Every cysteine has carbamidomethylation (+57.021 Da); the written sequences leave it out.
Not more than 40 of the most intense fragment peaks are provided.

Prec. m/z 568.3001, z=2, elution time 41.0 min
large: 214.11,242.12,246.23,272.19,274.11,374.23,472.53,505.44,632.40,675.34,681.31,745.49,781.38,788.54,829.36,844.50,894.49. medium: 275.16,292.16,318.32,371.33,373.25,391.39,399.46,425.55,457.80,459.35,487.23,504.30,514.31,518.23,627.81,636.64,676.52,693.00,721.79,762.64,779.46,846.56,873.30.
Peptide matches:
1. QYVLCTVPR: 99%
Intensity explained: 46%; Backbone bonds with an ion: 6 of 8; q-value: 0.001; Order taken from the database: Q1-Y2, P8-R9
Ions assigned: 272.19 [y(2)]; 274.11 [b(2)-18]; 292.16 [b(2)]; 371.33 [y(3)]; 373.25 [b(3)-18]; 374.23 [b(3)-17]; 391.39 [b(3)]; 472.53 [y(4)]; 487.23 [b(4)-17]; 504.30 [b(4) or y(8)^2]; 632.40 [y(5)]; 745.49 [y(6)]; 844.50 [y(7)]; 846.56 [b(7)-18]

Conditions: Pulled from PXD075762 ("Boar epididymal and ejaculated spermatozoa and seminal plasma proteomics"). The sample analysed here came from Sus scrofa domesticus. Experimental condition: strain: Pietrain; material: epididymal spermatozoa; health: mature fertile; fraction: gel band 17; extract: SDS extraction, SDS-PAGE in-gel tryptic digest. Proteolytic enzyme: trypsin. MS instrument: LTQ Orbitrap Velos | fragmentation: CID. Fragment tolerance: 0.5 m/z.